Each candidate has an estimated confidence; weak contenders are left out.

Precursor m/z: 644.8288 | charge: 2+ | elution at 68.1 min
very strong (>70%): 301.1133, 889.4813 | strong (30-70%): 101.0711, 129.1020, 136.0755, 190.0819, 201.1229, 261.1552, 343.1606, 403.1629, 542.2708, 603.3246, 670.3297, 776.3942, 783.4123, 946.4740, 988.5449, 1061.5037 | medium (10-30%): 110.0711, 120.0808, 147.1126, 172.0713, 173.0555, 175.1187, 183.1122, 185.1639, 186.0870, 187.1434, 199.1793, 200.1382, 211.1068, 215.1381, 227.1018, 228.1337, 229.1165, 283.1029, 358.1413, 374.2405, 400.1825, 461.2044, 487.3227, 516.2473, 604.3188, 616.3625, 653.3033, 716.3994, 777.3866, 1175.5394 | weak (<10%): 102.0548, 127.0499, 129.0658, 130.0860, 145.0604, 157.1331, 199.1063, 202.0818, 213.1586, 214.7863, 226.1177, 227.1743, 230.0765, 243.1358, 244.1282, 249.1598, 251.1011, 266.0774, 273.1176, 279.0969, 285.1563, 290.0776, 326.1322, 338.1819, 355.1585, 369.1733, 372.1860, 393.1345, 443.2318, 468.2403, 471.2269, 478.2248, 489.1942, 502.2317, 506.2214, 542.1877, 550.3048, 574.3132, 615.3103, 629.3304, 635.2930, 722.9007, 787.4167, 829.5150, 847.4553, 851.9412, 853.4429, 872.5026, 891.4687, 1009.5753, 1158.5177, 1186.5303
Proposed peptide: DGQVLC(cam)ELINK
Reliability: fairly confident, 90%
Molecular formula: C54H93N15O19S
Calculated monoisotopic mass: 1287.6493 Da
Explained intensity: 40%
Cleavages seen: 9 of 10
Observed mass: 1287.643 Da
Annotation: Q immonium at 101.07, E immonium at 102.05, y1-H2O+ at 129.10, y1-NH3+ at 130.09, a2+ at 145.06, y1+ at 147.11, b2+ at 173.06, y2-NH3+ at 244.13, y2+ at 261.16, a3+ at 273.12, b3-H2O+ at 283.10, int(GQV) at 285.16, b3+ at 301.11, a4+ at 372.19, y3+ at 374.24, b4+ at 400.18, int(LC(cam)E) at 403.16, y4+ at 487.32, int(VLC(cam)E) at 502.23, int(LC(cam)EL) at 516.25, y5+ at 616.36, y6+ at 776.39, y7+ at 889.48, y8+ at 988.54

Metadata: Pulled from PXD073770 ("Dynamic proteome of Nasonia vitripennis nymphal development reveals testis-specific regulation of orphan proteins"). This one is from Nasonia vitripennis. Proteins were cut into peptides with trypsin. The peptides were measured on Q Exactive HF.